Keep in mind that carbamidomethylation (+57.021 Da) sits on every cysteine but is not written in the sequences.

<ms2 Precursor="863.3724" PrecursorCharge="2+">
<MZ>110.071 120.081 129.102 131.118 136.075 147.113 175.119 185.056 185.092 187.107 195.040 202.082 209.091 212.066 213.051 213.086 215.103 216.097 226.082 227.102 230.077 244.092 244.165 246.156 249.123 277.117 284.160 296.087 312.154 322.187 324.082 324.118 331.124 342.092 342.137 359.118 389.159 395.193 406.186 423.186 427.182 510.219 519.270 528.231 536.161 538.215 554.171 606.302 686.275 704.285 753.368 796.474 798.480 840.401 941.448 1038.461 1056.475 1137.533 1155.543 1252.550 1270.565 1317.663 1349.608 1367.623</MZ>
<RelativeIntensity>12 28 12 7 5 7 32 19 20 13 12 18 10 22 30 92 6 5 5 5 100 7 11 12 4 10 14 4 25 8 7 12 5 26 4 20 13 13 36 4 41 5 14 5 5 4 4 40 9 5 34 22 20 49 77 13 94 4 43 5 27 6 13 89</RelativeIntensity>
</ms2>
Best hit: DNEPDVDTSFSICAR
Reliability: secure
Modifications: only the fixed ones
Molecular formula: C70H108N20O29S
Calculated mass: 1724.7312 Da
Precursor error: -0.5 ppm
Bond coverage: 13 of 14
Observed mass: 1724.730 Da
Stretches of unproven order: D1-N2
Fragment assignments: 175.119: y1, 246.156: y2, 406.186: y3, 519.270: y4, 606.302: y5, 753.368: y6, 840.401: y7, 941.448: y8, 1056.475: y9, 1155.543: y10, 1270.565: y11, 1367.623: y12, 230.077: b2, 359.118: b3, 389.159: y3-17, 1038.461: y9-18, 1137.533: y10-18, 1252.550: y11-18, 1349.608: y12-18, 212.066: b2-18, 213.051: b2-17, 342.092: b3-17, 554.171: b5-17, 202.082: a2, 331.124: a3, 185.092: int. PD-28, 187.107: int. DV-28, 209.091: int. EP-18, 213.086: int. PD, 215.103: int. DV, 216.097: int. NE-28, 226.082: int. NE-18, 227.102: int. EP, 244.092: int. NE, 312.154: int. PDV, 423.186: int. TSFS, 427.182: int. PDVD, 528.231: int. PDVDT, 120.081: Imm-F

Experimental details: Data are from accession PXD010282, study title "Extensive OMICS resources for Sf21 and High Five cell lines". Species listed for the study: Spodoptera frugiperda and Trichoplusia ni. Protein cleavage by trypsin. Fragment m/z values are singly charged equivalents where a charge could be assigned, and as recorded otherwise.